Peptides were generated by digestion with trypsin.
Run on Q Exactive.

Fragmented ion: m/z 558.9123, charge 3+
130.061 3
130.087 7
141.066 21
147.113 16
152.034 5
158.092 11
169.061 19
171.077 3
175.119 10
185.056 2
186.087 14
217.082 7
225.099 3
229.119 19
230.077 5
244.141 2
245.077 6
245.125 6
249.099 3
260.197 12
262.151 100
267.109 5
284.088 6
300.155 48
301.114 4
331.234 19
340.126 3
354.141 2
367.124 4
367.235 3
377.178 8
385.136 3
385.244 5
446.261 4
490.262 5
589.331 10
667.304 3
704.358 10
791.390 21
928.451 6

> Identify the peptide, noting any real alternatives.
ANDETSEHSDVIDSR (99%)

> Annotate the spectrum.
a2 158.092, b2-NH3 169.061, y1 175.119, b2 186.087, internal-SE 217.082, internal-HS 225.099, internal-ID 229.119, internal-ND 230.077, y2-H2O 244.141, internal-DE 245.077, y2-NH3 245.125, internal-EH-H2O 249.099, y2 262.151, internal-EH 267.109, b3-NH3 284.088, b3 301.114, internal-HSD 340.126, internal-SEH 354.141, y3 377.178, y4 490.262, y5 589.331, y6 704.358, y7 791.390, y8 928.451

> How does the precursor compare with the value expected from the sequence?
Since the calculated m/z is 558.9116, the error works out to +1.3 ppm.

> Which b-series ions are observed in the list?
b2 and b3.

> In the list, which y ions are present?
y1, y2, y3, y4, y5, y6, y7 and y8.

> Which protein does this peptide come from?
Secreted phosphoprotein 1 (SPP1, F7AYC1), residues 249 to 263.